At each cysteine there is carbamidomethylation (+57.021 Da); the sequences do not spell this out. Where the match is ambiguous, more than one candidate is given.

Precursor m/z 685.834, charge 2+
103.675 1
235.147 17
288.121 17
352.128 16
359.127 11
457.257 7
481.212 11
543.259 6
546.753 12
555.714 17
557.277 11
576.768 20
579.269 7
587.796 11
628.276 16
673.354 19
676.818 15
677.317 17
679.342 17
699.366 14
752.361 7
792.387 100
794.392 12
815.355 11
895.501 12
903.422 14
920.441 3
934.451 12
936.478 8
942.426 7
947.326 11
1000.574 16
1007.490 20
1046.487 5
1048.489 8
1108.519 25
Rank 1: YVTSQPYDLER
Match probability: 90%
Other contenders: none
Molecular formula: C61H91N15O21; Calculated monoisotopic mass: 1369.6514 Da; Explained intensity: 41%; Bond coverage: 4 of 10; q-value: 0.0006; Residues whose order the peaks leave open: Y1-V2, P6-R11
Labelled peaks:
  792.387 y6
  920.441 y7
  1007.490 y8
  1108.519 y9
  579.269 b5
  903.422 y7-NH3
  235.147 a2
  676.818 precursor-H2O++
  677.317 precursor-NH3++

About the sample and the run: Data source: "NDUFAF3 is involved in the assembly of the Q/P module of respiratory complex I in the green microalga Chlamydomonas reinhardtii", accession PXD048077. Species: Chlamydomonas reinhardtii. Sample conditions: material: purified mitochondria; extract: immunoprecipitation eluate. Cleavage enzyme: trypsin. The data come from Q Exactive.